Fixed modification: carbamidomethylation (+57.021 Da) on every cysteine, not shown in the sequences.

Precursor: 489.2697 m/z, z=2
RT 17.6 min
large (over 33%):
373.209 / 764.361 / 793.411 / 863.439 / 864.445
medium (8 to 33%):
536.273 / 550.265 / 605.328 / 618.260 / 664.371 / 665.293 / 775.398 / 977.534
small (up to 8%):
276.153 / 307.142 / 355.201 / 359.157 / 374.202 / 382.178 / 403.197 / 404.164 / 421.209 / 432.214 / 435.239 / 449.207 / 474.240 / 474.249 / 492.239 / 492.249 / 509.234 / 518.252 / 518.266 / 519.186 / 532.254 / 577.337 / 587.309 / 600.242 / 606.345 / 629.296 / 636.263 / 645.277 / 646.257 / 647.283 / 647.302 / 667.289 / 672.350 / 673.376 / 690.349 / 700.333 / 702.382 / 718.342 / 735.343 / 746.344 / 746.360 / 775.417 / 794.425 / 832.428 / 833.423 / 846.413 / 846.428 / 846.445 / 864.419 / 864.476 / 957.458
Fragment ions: 276.153 y2; 373.209 y3; 536.273 y4; 664.371 y5; 793.411 y6; 864.445 y7; 605.328 b5; 702.382 b6; 355.201 y3-H2O; 518.266 y4-H2O; 775.398 y6-H2O; 846.428 y7-H2O; 577.337 a5; 977.534 parent; 403.197 internal EKY-H2O; 421.209 internal EKY; 492.249 internal AEKY
Leading candidate: LAEKYPEK
Assignment confidence: secure
Next best: -
Molecular formula: C45H72N10O14
Calculated monoisotopic mass: 976.5229 Da
Mass error: +1.9 ppm
Explained intensity: 44%
Cleavages seen: 6 of 7
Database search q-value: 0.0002
Measured neutral mass: 976.525 Da
Residues whose order the peaks leave open: E7-K8

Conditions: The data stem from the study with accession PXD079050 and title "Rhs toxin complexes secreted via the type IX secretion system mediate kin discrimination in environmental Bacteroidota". Species of origin: Chryseobacterium nematophagum. Digestion of the proteins employed trypsin. The instrument in this experiment was timsTOF HT.